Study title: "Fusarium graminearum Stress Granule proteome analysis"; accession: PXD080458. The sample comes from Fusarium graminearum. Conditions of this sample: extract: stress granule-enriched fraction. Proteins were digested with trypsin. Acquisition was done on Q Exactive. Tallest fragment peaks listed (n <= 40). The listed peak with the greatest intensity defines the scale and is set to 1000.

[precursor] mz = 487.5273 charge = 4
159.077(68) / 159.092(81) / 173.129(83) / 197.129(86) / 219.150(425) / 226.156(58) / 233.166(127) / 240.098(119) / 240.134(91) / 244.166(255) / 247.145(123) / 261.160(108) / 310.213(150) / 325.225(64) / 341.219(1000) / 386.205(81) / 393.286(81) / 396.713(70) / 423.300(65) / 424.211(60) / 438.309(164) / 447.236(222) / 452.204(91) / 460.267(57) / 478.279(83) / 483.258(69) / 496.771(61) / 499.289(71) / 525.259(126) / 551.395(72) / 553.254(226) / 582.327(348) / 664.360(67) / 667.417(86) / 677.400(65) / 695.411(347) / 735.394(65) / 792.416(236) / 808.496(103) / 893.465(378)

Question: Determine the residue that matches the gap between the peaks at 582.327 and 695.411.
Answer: That is a gap of 113.084, so it matches leucine or isoleucine (L/I) (residue mass 113.084).

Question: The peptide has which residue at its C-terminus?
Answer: That is lysine (K).

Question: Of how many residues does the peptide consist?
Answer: The peptide has 17 residues.

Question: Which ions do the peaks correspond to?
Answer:
  244.166 y2 +PK
  341.219 y3 +P
  478.279 y4 +H
  664.360 y5 +W
  735.394 y6 +A
  792.416 y7 +G
  396.713 y7^2+
  893.465 y8 +T
  447.236 y8^2+
  496.771 y9^2+ +V
  386.205 b3 +[Acetyl]-SQK
  483.258 b4 +P
  582.327 b5 +V
  695.411 b6 +L
  808.496 b7 +L
  226.156 y2-H2O
  460.267 y4-H2O
  240.098 b2-H2O
  677.400 b6-H2O
  667.417 a6
  159.077 int TG
  197.129 int PV
  219.150 int FV-CO
  233.166 int LF-CO
  247.145 int FV
  261.160 int LF
  310.213 int PVL
  325.225 int KPV
  423.300 int PVLL
  438.309 int KPVL
  452.204 int GAWH
  159.092 imm W

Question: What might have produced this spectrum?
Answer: [Acetyl]-SQKPVLLFVTGAWHPPK, probability 0.99

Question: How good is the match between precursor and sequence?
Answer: The error is +1.2 ppm relative to the theoretical m/z of 487.5267.

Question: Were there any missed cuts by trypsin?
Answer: No.

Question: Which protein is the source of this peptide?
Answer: Uncharacterized protein (MDCFG202_LOCUS51025, A0A8H3JUD4, Gibberella zeae), residues 2 to 18 (shared; other genes: 1).

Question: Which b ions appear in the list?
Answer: b3, b4, b5, b6 and b7.